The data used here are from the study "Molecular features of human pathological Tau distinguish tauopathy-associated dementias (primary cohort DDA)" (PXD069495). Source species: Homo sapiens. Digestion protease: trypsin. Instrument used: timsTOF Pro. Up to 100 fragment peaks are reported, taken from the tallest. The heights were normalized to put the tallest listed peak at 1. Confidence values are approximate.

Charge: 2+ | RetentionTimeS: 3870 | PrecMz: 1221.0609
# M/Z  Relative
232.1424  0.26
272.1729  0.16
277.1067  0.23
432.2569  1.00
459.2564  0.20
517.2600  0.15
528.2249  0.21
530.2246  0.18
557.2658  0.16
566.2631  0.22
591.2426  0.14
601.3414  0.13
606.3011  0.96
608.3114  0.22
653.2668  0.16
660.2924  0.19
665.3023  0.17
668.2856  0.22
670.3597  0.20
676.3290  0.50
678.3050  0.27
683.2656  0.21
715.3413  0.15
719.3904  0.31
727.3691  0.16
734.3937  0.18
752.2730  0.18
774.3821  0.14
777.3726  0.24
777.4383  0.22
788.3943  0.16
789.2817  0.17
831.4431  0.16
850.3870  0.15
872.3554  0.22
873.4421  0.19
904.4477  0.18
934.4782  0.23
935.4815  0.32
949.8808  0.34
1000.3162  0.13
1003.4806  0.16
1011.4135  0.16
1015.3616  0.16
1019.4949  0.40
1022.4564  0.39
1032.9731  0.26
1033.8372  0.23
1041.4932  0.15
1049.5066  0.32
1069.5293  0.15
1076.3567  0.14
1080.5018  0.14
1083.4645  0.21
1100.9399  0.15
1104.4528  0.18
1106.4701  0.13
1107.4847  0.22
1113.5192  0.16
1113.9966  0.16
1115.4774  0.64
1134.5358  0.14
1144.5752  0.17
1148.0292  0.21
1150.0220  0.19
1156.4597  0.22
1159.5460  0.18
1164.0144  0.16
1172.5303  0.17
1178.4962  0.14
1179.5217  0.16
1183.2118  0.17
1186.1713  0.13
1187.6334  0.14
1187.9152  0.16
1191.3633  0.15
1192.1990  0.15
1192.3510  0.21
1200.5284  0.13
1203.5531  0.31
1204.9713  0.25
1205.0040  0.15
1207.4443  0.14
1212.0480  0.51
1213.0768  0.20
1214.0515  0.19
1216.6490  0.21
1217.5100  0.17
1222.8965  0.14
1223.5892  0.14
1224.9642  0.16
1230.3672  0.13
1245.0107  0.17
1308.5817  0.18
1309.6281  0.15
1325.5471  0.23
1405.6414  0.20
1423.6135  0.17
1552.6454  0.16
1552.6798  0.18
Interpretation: VLGENYTLEDEEDSQIC[Propionamide]TVGR
Assignment confidence: 99%
Mods: propionamide on C17
Molecular formula: C101H161N27O41S
Precursor mass error: +0.3 ppm
Share of listed intensity explained: 24%
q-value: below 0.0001
Observed mass: 2440.107 Da
Residues the ladder does not order: V1-Y6, L8-E9, S14-Q15, T18-V19, G20-R21
Annotated peaks: y(2) = 232.1424, y(4) = 432.2569, y(5) = 606.3011, b(6) = 676.3290, y(6) = 719.3904, b(7) = 777.3726, b(8)-NH3 = 873.4421, y(8) = 934.4782, b(9) = 1019.4949, y(9) = 1049.5066, y(19)-NH3++ = 1106.4701, b(10) = 1134.5358, precursor-H2O++ = 1212.0480